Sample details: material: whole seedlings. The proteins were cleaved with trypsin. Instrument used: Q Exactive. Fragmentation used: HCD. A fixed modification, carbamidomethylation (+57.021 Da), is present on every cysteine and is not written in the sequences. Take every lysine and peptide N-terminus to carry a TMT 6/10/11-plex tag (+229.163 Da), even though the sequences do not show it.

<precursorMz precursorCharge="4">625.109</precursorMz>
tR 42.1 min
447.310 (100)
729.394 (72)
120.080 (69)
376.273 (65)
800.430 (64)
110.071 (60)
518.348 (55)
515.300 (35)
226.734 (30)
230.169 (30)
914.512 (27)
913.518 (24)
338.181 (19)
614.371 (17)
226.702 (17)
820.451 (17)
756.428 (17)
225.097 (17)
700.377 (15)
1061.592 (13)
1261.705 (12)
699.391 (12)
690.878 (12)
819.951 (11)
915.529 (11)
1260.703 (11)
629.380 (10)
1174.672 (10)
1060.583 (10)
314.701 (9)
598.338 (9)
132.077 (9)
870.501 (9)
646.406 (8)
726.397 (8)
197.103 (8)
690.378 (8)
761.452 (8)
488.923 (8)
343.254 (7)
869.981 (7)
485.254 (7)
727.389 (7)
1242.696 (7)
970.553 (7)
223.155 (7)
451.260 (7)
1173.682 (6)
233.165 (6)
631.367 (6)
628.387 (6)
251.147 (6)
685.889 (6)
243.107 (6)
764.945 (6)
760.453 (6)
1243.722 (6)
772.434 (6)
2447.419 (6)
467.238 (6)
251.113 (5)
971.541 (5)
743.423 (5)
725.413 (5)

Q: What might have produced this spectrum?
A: GLDVDALFISHIQVNQAAK [0.99]

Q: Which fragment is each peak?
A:
  110.071 Imm-H
  120.080 Imm-F
  197.103 int SH-CO
  223.155 int HI-CO
  225.097 int SH
  230.169 tag ion
  243.107 int NQ
  251.147 int HI
  338.181 int ISH
  376.273 y1
  447.310 y2
  451.260 int ISHI
  485.254 int FISH
  515.300 b3
  518.348 y3
  614.371 b4
  628.387 y4-H2O
  629.380 y4-NH3
  646.406 y4
  690.378 b11-H2O 2+
  690.878 b11-H2O 2+ isotope
  699.391 b11 2+
  729.394 b5
  743.423 y5-NH3
  760.453 y5
  772.434 a6
  800.430 b6
  819.951 b13 2+
  820.451 b13 2+ isotope
  913.518 b7
  914.512 b7 isotope
  915.529 b7 2nd isotope
  970.553 y7-NH3
  971.541 y7-NH3 isotope
  1060.583 b8
  1061.592 b8 isotope
  1173.682 b9
  1242.696 b10-H2O
  1260.703 b10
  1261.705 b10 isotope